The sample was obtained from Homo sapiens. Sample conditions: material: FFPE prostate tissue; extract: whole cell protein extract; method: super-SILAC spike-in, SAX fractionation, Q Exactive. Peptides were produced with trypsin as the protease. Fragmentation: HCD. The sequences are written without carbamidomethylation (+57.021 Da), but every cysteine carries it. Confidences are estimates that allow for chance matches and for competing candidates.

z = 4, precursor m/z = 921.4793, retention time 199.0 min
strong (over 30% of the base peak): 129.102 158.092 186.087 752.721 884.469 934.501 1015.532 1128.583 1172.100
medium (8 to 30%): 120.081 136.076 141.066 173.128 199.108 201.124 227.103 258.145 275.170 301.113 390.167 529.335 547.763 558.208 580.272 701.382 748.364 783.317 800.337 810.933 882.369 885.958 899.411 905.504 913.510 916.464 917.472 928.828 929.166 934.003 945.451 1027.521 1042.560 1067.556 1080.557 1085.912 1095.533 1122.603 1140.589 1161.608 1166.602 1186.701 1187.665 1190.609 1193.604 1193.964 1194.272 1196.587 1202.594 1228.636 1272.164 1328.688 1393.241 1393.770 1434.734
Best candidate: NADQEELVKISLSPEYVFSVSTFRELPSLEQK
Confidence in the match: very high, 99%
Other contenders: none
Formula: C165H260N40O55
Error: +2.8 ppm
Share of listed intensity explained: 73%
Precursor neutral mass: 3681.888 Da
Assigned peaks: 120.08 -> imm F, 129.10 -> y1-H2O, 136.08 -> imm Y, 158.09 -> a2, 173.13 -> internal IS-CO, 186.09 -> b2, 199.11 -> internal PE-CO, 201.12 -> internal IS, 227.10 -> internal PE, 258.15 -> y2-NH3, 275.17 -> y2, 301.11 -> b3, 390.17 -> internal PEY, 558.21 -> b5, 701.38 -> y6, 752.72 -> y19^3+, 783.32 -> b7-NH3, 800.34 -> b7, 810.93 -> y14^2+, 882.37 -> b8-NH3, 884.47 -> y15^2+, 899.41 -> b8, 928.83 -> y24^3+, 929.17 -> y24^3+ isotope, 934.00 -> y16^2+, 934.50 -> y16^2+ isotope, 1015.53 -> y17^2+, 1027.52 -> b9, 1042.56 -> y27^3+, 1128.58 -> y19^2+, 1140.59 -> b10, 1166.60 -> y30^3+, 1172.10 -> y20^2+, 1228.64 -> y21^2+, 1272.16 -> y22^2+, 1328.69 -> y23^2+, 1434.73 -> y12